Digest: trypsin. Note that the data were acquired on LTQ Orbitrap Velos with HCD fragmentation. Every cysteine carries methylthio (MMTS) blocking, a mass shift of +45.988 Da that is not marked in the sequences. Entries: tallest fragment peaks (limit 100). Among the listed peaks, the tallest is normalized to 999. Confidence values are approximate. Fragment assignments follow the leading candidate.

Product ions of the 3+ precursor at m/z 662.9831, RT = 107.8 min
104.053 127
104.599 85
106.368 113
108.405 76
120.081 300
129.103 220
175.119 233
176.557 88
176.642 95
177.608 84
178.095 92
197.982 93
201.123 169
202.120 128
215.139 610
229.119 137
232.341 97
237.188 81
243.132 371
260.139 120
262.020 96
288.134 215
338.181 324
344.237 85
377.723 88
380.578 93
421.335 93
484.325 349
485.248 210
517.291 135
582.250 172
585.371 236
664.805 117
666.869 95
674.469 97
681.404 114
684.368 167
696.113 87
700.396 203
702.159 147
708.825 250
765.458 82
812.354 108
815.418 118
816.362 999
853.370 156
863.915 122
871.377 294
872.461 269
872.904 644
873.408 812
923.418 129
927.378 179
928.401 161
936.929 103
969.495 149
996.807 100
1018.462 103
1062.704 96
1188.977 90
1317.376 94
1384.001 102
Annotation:
ion	m/z
imm F	120.081
y1	175.119
internal LS	201.123
a2	215.139
b2	243.132
y4	484.325
y9²⁺	485.248
y5	585.371
y6	700.396
y12²⁺	708.825
y7	815.418
y14²⁺	816.362
b7-H2O	853.370
y15-H2O²⁺	863.915
b7	871.377
y8	872.461
y15²⁺	872.904
y15²⁺ isotope	873.408
y9	969.495
b8	1018.462
Top hit: ELLSQYDFPGDDTPIVR with a sodium ion in place of a proton (+21.982 Da) (unlocalised) (prob. 90%)
Observed mass: 1985.927 Da